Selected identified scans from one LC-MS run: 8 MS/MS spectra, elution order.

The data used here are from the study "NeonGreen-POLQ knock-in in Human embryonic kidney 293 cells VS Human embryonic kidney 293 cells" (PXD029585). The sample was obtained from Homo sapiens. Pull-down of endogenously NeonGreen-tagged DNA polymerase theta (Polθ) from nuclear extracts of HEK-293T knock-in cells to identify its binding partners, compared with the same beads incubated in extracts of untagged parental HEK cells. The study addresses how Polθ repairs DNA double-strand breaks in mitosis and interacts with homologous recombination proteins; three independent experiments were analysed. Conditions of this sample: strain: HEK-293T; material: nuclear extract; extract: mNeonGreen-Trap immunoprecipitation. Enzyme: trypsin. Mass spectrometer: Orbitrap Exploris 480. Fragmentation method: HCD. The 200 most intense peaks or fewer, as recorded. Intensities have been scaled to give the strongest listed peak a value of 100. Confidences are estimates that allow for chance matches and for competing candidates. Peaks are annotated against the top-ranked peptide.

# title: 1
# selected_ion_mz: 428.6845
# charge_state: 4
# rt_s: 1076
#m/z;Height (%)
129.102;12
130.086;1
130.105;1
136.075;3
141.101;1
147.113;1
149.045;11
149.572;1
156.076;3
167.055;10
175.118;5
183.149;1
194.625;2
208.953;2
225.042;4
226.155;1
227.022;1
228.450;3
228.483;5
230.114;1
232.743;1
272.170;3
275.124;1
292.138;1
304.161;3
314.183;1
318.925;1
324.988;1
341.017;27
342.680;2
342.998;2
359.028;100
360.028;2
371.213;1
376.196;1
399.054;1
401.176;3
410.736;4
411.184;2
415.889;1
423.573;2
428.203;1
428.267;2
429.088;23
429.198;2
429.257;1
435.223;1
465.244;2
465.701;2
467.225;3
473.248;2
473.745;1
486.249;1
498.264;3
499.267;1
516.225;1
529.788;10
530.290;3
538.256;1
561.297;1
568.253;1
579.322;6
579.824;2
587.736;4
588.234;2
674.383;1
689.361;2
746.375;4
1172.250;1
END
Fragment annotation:
175.12  y1 +R
304.16  y2 +E
467.23  y3 +Y
538.26  y4 +A
401.18  b6^2+
465.70  b7^2+ +E
587.74  b9^2+ +ED
136.08  immonium Y
588.23  b9^2+ isotope
Interpretation: RDREEDEEDAYER
Match probability: 0.90
Mods: none
Matched intensity: 8%
Cleavages seen: 6 of 12
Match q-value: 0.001
Observed mass: 1710.709 Da

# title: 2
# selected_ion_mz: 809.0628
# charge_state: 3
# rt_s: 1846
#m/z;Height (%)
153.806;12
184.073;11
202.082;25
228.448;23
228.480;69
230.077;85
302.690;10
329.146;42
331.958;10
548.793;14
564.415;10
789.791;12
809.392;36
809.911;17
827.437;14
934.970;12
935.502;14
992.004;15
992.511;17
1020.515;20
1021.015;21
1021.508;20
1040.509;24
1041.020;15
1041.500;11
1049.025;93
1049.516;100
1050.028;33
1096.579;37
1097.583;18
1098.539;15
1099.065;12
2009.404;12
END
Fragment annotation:
1096.58  y10
548.79  y10^2+
934.97  y17^2+
992.00  y19^2+ +GG
1020.52  y20^2+ +G
1049.03  y21^2+ +G
1098.54  y22^2+ +V
230.08  b2 +ND
329.15  b3 +V
1040.51  y21-17^2+
202.08  a2
992.51  y19^2+ isotope
1021.02  y20^2+ isotope
1097.58  y10 isotope
Interpretation: NDVGGGGSESQELVPRPGGNNKEK
Match probability: 0.90
Mods: none
Matched intensity: 50%
Cleavages seen: 6 of 23
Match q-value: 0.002
Observed mass: 2424.167 Da

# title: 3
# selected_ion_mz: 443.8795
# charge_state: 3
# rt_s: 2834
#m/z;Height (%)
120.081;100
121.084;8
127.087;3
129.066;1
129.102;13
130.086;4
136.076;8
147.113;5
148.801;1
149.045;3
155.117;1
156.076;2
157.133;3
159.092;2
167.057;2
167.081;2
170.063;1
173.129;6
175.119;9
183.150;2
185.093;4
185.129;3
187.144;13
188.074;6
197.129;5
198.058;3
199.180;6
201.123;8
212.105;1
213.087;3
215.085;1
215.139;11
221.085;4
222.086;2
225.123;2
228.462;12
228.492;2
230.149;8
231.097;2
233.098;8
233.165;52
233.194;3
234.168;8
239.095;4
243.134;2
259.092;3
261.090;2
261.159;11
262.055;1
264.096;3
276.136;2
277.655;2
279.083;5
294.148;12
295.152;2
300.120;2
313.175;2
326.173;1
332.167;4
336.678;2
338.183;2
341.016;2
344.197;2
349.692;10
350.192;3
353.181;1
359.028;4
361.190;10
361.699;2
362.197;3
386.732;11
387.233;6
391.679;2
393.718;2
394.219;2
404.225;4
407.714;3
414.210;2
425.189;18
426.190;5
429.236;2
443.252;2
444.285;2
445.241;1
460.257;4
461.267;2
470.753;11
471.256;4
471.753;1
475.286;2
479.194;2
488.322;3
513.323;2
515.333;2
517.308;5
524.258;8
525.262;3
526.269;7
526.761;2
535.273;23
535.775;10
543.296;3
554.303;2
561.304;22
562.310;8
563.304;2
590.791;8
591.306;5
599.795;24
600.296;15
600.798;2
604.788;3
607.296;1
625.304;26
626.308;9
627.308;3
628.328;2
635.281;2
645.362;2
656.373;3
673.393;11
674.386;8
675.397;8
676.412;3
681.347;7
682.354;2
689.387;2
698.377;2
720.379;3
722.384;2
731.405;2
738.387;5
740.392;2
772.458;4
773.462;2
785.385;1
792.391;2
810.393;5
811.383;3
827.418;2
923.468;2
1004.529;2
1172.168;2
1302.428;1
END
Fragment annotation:
175.12  y1 +R
338.18  y2 +Y
698.38  y5 +GFR
349.69  y5^2+
827.42  y6 +E
414.21  y6^2+
470.75  y7^2+ +I
535.27  y8^2+ +E
599.80  y9^2+ +E
261.09  b2 +ME
681.35  y5-17
810.39  y6-17
923.47  y7-17
526.27  y8-18^2+
526.76  y8-17^2+
590.79  y9-18^2+
233.10  a2
524.26  internal-GFRY
120.08  immonium F
136.08  immonium Y
121.08  immonium F isotope
350.19  y5^2+ isotope
471.26  y7^2+ isotope
471.75  y7^2+ 2nd isotope
525.26  internal-GFRY isotope
535.78  y8^2+ isotope
600.30  y9^2+ isotope
600.80  y9^2+ 2nd isotope
682.35  y5-17 isotope
Interpretation: MEEIEGFRYR
Match probability: 0.99
Mods: none
Matched intensity: 35%
Cleavages seen: 7 of 9
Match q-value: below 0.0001
Observed mass: 1328.617 Da

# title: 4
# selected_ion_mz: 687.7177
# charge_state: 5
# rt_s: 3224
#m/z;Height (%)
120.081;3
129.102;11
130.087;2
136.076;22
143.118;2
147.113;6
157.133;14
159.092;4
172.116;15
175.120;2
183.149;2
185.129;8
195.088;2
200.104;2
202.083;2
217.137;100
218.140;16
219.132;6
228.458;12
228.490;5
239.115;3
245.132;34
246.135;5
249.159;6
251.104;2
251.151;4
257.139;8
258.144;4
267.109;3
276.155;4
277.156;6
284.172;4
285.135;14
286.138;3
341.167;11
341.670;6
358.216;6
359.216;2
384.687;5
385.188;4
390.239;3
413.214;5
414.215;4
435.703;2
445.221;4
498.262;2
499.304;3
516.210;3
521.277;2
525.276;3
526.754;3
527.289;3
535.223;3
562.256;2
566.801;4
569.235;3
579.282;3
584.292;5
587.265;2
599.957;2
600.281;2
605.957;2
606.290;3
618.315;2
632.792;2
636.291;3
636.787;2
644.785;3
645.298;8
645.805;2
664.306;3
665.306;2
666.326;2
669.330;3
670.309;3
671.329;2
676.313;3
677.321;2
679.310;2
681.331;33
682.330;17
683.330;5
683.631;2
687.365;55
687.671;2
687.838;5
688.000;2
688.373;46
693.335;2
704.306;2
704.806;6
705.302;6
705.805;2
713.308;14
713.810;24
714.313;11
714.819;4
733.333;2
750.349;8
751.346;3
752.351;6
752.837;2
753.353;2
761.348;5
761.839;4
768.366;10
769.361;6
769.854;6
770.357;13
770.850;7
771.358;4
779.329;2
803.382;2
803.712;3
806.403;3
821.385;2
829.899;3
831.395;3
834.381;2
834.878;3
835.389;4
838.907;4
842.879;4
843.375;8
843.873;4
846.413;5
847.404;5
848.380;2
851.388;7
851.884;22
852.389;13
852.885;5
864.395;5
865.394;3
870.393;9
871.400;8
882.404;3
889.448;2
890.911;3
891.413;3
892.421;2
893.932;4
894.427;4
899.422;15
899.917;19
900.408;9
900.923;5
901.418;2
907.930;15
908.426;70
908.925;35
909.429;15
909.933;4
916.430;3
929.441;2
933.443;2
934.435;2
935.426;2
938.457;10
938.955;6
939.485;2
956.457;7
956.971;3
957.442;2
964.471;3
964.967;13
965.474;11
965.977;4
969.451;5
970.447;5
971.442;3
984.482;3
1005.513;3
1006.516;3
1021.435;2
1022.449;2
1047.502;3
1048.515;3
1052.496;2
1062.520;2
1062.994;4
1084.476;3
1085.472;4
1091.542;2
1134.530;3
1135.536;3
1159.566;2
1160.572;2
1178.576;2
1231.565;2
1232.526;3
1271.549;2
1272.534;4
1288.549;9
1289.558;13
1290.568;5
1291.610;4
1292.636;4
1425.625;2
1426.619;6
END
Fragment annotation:
147.11  y1 +K
276.16  y2 +E
579.28  y5 +CSL
693.34  y6 +N
750.35  y7 +G
864.40  y8 +N
285.14  b2 +HF
889.45  b8
445.22  b8^2+
1052.50  b9 +Y
526.75  b9^2+
632.79  b11^2+ +PD
676.31  b12^2+ +S
803.38  b23^3+
129.10  y1-18
130.09  y1-17
258.14  y2-18
562.26  y5-17
733.33  y7-17
846.41  y16-18^2+
1134.53  y22-18^2+
768.37  b14-18^2+
257.14  a2
120.08  immonium F
136.08  immonium Y
286.14  b2 isotope
751.35  y7 isotope
803.71  b23^3+ isotope
865.39  y8 isotope
Interpretation: HFPEAGIHYPDSTTGDGKPLATDYNGNCSLEK
Match probability: 0.90
Mods: none
Matched intensity: 11%
Cleavages seen: 12 of 31
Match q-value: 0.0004
Observed mass: 3433.552 Da

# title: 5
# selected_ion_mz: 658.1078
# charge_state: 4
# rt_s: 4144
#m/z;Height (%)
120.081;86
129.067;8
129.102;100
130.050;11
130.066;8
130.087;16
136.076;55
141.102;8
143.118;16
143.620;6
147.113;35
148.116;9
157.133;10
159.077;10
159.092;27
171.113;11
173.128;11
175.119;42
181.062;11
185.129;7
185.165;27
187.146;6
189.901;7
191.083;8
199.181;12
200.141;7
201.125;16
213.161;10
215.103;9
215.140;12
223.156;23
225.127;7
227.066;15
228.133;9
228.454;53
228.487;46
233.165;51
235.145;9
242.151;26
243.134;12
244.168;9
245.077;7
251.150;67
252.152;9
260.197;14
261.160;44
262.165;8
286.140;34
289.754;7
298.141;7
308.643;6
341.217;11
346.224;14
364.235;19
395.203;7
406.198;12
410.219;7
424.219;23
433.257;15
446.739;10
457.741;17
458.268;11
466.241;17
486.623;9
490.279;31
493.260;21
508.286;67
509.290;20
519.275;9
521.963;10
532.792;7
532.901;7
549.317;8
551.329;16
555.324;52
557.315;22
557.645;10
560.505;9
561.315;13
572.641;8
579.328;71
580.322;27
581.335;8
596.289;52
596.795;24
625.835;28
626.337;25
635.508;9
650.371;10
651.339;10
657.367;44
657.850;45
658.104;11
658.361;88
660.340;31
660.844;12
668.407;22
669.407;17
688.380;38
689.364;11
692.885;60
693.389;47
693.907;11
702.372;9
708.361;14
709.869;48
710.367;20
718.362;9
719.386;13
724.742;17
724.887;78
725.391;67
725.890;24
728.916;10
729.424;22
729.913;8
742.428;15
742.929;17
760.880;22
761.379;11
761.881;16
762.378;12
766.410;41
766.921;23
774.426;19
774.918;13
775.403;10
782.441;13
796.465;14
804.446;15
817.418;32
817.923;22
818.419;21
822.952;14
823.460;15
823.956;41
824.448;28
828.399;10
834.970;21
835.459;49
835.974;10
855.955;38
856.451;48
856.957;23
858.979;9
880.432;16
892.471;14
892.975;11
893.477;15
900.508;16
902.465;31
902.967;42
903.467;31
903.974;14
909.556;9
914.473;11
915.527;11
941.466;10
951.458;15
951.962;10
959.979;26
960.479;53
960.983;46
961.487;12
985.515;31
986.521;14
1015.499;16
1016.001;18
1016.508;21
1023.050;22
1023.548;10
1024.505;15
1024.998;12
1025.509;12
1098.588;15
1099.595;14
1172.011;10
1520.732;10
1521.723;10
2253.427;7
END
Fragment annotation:
175.12  y1 +R
892.47  y7
446.74  y7^2+
596.29  y10^2+ +PSD
660.34  y11^2+ +K
709.87  y12^2+ +V
766.41  y13^2+ +I
822.95  y14^2+ +I
688.38  b6
914.47  b8 +PE
457.74  b8^2+
985.52  b9 +A
493.26  b9^2+
1098.59  b10 +I
651.34  y11-18^2+
658.10  precursor^4+
120.08  immonium F
596.80  y10^2+ isotope
660.84  y11^2+ isotope
710.37  y12^2+ isotope
823.46  y14^2+ isotope
893.48  y7 isotope
986.52  b9 isotope
1099.60  b10 isotope
Interpretation: VVRDAFPEAIIVKPSDIFGREDR
Match probability: 0.90
Mods: none
Matched intensity: 16%
Cleavages seen: 9 of 22
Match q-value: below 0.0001
Observed mass: 2628.402 Da

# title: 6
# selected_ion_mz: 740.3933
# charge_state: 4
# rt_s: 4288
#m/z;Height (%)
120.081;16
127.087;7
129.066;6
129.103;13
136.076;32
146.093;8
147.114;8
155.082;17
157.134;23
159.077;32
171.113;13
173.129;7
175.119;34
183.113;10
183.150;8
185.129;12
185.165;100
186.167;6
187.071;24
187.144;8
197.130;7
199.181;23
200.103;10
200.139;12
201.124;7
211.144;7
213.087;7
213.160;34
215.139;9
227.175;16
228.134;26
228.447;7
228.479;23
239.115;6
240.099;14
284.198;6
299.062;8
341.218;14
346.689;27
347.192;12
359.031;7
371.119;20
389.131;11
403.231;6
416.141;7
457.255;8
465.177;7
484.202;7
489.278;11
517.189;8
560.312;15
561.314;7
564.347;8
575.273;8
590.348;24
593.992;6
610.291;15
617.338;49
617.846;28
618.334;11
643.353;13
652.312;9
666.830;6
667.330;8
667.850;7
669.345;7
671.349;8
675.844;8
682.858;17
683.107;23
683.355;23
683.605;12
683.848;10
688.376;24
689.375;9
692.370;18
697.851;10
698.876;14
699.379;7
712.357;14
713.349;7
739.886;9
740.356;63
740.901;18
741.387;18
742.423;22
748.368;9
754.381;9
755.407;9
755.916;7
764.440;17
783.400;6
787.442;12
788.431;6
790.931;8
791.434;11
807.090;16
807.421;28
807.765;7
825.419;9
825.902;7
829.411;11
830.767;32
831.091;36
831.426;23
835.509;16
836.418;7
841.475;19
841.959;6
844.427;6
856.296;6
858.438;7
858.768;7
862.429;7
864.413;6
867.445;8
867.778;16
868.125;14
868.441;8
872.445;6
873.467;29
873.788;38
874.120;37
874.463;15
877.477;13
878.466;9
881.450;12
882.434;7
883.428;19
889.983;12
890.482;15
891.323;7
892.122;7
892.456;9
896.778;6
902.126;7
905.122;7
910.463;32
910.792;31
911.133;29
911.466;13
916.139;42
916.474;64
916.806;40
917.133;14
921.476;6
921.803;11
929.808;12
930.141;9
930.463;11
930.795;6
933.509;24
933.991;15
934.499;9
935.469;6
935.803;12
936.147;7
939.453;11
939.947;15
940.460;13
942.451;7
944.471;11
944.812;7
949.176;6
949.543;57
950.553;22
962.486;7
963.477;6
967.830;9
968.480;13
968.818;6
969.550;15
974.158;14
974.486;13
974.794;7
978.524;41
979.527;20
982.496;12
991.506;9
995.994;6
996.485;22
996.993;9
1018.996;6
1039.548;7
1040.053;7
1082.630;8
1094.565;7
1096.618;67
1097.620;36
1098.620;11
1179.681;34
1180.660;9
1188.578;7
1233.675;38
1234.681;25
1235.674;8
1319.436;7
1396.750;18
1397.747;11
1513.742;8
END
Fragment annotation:
175.12  y1 +R
564.35  y4 +YLL
835.51  y7 +ASL
949.54  y8 +N
1096.62  y9 +F
1233.68  y10 +H
617.34  y10^2+
1396.75  y11 +Y
698.88  y11^2+
755.41  y12^2+ +L
790.93  y13^2+ +A
889.98  y15^2+ +PT
933.51  y16^2+ +S
1039.55  y18^2+ +PD
807.09  y21^3+ +GRQ
830.77  y22^3+ +A
873.47  y23^3+ +Q
916.14  y24^3+ +Q
949.18  y25^3+ +V
213.16  b2 +LV
341.22  b3 +Q
982.50  y17-17^2+
1094.57  y19-18^2+
185.17  a2
683.36  internal-PTALYH
120.08  immonium F
136.08  immonium Y
186.17  a2 isotope
699.38  y11^2+ isotope
755.92  y12^2+ isotope
791.43  y13^2+ isotope
807.42  y21^3+ isotope
890.48  y15^2+ isotope
916.47  y24^3+ isotope
916.81  y24^3+ 2nd isotope
917.13  y24^3+ 3rd isotope
950.55  y8 isotope
1040.05  y18^2+ isotope
1097.62  y9 isotope
1098.62  y9 2nd isotope
1234.68  y10 isotope
1235.67  y10 2nd isotope
1397.75  y11 isotope
Interpretation: LVQQAGRQPDSPTALYHFNASLYLLR
Match probability: 0.99
Mods: none
Matched intensity: 34%
Cleavages seen: 17 of 25
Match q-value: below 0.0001
Observed mass: 2957.544 Da

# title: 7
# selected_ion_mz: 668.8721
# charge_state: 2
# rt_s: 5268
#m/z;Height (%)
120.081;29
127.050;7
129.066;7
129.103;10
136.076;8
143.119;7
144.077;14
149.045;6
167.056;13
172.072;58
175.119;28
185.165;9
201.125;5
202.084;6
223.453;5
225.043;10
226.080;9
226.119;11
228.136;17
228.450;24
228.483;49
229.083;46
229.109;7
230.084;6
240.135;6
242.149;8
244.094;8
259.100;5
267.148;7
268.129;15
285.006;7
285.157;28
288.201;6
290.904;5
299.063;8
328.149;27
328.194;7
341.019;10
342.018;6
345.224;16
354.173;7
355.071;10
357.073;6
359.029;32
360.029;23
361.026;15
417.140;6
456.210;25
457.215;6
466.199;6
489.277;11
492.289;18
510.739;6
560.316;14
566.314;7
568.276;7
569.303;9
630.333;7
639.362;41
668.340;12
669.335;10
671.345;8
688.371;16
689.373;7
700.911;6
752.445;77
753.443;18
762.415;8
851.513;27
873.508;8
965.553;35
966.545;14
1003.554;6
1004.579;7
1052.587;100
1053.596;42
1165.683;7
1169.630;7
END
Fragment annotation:
175.12  y1 +R
288.20  y2 +L
345.22  y3 +G
492.29  y4 +F
639.36  y5 +F
752.45  y6 +L
851.51  y7 +V
965.55  y8 +N
1052.59  y9 +S
172.07  b2 +NG
285.16  b3 +L
328.19  y3-17
267.15  b3-18
268.13  b3-17
354.17  b4-18
568.28  b6-17
144.08  a2
201.13  internal-LS
202.08  internal-SN
120.08  immonium F
753.44  y6 isotope
1053.60  y9 isotope
Interpretation: NGLSNVLFFGLR
Match probability: 0.99
Mods: none
Matched intensity: 48%
Cleavages seen: 10 of 11
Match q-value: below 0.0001
Observed mass: 1335.730 Da

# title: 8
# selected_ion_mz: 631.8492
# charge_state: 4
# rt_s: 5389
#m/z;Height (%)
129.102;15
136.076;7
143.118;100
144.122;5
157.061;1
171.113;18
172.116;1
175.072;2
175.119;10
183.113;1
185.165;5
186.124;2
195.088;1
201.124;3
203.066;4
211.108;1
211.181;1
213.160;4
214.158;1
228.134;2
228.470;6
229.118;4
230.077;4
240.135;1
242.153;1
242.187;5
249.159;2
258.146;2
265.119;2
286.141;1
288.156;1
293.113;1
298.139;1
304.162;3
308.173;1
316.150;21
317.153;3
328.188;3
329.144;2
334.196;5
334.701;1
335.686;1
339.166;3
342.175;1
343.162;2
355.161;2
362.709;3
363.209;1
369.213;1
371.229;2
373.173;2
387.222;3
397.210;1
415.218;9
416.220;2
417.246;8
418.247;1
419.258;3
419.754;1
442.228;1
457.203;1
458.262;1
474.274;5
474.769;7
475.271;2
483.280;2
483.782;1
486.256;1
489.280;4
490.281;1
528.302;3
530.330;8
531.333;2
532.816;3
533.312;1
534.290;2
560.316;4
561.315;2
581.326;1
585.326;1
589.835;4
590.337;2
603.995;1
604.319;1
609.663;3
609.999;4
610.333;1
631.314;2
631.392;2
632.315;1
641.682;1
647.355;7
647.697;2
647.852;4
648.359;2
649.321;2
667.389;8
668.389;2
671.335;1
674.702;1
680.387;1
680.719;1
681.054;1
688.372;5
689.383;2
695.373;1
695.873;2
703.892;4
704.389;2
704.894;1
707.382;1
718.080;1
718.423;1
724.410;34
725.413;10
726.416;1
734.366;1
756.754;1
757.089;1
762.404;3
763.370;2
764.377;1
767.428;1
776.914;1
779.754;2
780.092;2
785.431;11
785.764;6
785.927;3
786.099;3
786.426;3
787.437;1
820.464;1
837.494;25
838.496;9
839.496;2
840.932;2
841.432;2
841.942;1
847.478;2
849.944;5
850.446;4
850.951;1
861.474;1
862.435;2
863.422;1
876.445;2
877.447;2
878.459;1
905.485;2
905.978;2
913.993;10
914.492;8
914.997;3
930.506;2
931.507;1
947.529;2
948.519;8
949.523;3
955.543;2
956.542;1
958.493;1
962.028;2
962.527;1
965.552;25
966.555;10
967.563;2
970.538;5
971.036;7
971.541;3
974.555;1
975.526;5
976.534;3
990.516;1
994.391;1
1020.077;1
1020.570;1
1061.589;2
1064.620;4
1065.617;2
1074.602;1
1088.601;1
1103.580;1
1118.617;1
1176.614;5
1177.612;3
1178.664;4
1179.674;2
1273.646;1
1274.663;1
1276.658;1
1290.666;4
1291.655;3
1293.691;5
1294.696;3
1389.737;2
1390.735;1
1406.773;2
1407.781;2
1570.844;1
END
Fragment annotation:
175.12  y1 +R
304.16  y2 +E
417.25  y3 +L
530.33  y4 +I
667.39  y5 +H
334.20  y5^2+
724.41  y6 +G
362.71  y6^2+
837.49  y7 +L
965.55  y8 +Q
483.28  y8^2+
1064.62  y9 +V
532.82  y9^2+
1178.66  y10 +N
589.84  y10^2+
1293.69  y11 +D
647.36  y11^2+
1406.77  y12 +L
703.89  y12^2+
785.43  y13^2+ +Y
849.94  y14^2+ +E
913.99  y15^2+ +K
609.66  y15^3+
970.54  y16^2+ +L
1020.08  y17^2+ +V
680.39  y17^3+
718.08  y18^3+ +L
171.11  b2 +GI
258.15  b3 +S
373.17  b4 +D
486.26  b5 +L
585.33  b6 +V
955.54  b9 +LKE
1118.62  b10 +Y
707.38  y6-17
820.46  y7-17
948.52  y8-17
474.27  y8-18^2+
474.77  y8-17^2+
581.33  y10-17^2+
1276.66  y11-17
1389.74  y12-17
695.37  y12-17^2+
776.91  y13-17^2+
840.93  y14-18^2+
905.49  y15-17^2+
962.03  y16-17^2+
240.14  b3-18
355.16  b4-18
143.12  a2
458.26  a5
175.07  internal-SD-28
183.11  internal-IS-18
185.17  internal-LV-28
195.09  internal-GH
201.12  internal-IS
203.07  internal-SD
213.16  internal-LV
228.13  internal-VQ
229.12  internal-DL
230.08  internal-DN
242.19  internal-LK
265.12  internal-EY-28
293.11  internal-EY
298.14  internal-ISD-18
308.17  internal-LGH
316.15  internal-ISD
328.19  internal-DLV
329.14  internal-DNV
342.18  internal-NVQ
343.16  internal-LDN
371.23  internal-LKE
415.22  internal-SDLV
442.23  internal-LDNV
457.20  internal-DNVQ
534.29  internal-LKEY
136.08  immonium Y
144.12  a2 isotope
172.12  b2 isotope
317.15  internal-ISD isotope
334.70  y5^2+ isotope
363.21  y6^2+ isotope
416.22  internal-SDLV isotope
418.25  y3 isotope
475.27  y8-17^2+ isotope
483.78  y8^2+ isotope
531.33  y4 isotope
590.34  y10^2+ isotope
610.00  y15^3+ isotope
610.33  y15^3+ 2nd isotope
647.85  y11^2+ isotope
648.36  y11^2+ 2nd isotope
668.39  y5 isotope
680.72  y17^3+ isotope
681.05  y17^3+ 2nd isotope
695.87  y12-17^2+ isotope
704.39  y12^2+ isotope
704.89  y12^2+ 2nd isotope
725.41  y6 isotope
726.42  y6 2nd isotope
785.93  y13^2+ isotope
786.43  y13^2+ 2nd isotope
838.50  y7 isotope
839.50  y7 2nd isotope
841.43  y14-18^2+ isotope
850.45  y14^2+ isotope
850.95  y14^2+ 2nd isotope
914.49  y15^2+ isotope
915.00  y15^2+ 2nd isotope
949.52  y8-17 isotope
956.54  b9 isotope
962.53  y16-17^2+ isotope
966.56  y8 isotope
967.56  y8 2nd isotope
971.04  y16^2+ isotope
971.54  y16^2+ 2nd isotope
1020.57  y17^2+ isotope
1065.62  y9 isotope
1179.67  y10 isotope
1294.70  y11 isotope
1390.74  y12-17 isotope
1407.78  y12 isotope
Interpretation: GISDLVLKEYLDNVQLGHILER
Match probability: 0.99
Mods: none
Matched intensity: 78%
Cleavages seen: 20 of 21
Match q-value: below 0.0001
Observed mass: 2523.368 Da